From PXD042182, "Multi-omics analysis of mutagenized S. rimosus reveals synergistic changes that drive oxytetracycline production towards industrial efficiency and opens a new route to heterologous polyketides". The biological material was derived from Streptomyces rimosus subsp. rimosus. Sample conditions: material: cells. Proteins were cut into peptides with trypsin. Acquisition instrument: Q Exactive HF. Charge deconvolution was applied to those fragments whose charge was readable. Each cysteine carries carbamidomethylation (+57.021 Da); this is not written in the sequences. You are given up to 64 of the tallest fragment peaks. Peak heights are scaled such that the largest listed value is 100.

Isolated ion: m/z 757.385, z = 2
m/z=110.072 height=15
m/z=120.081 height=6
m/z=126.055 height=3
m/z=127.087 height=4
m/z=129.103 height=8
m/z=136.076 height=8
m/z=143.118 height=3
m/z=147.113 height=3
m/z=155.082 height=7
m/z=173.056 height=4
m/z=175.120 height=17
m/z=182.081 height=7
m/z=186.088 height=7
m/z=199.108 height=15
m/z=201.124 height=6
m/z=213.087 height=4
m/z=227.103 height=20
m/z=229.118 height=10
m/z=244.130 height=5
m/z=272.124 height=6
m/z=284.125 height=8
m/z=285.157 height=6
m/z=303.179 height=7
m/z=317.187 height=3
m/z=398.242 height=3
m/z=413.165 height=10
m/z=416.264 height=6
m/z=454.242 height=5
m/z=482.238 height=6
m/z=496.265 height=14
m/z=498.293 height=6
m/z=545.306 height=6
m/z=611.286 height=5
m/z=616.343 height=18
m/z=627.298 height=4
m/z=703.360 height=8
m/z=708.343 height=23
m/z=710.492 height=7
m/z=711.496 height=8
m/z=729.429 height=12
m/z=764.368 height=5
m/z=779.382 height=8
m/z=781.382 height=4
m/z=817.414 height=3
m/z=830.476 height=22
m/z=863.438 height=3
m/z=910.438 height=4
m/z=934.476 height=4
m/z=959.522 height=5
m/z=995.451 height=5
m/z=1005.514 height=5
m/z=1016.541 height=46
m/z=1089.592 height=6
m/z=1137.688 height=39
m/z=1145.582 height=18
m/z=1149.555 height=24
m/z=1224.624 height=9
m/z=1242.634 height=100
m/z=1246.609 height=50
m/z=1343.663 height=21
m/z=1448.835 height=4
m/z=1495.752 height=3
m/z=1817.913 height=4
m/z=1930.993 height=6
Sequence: IGPPPAAESYLDAGR
Confidence: fairly confident, 90%
Other candidates: none
Protein match: biotin carboxylase (accA2, A0ABY3Z7D3)
Protein positions: 57-71
Residues the ladder does not order: I1-G2, P5-E8, S9-D12, A13-G14
Peak assignments:
* 1246.609 = y12
* 1149.555 = y11
* 1343.663 = y13
* 175.120 = y1
* 136.076 = immonium Y
* 303.179 = y3
* 781.382 = y7
* 143.118 = a2
Probable co-eluting peptide: DGVPEGETLAEVAAR, 2+, precursor 757.38. Ions: b2 173.056, b3 272.124, y4 416.264, y5 545.306, y6 616.343, y7 729.429, y8 830.476, y9 959.522, y10 1016.541, y11 1145.582, y12 1242.634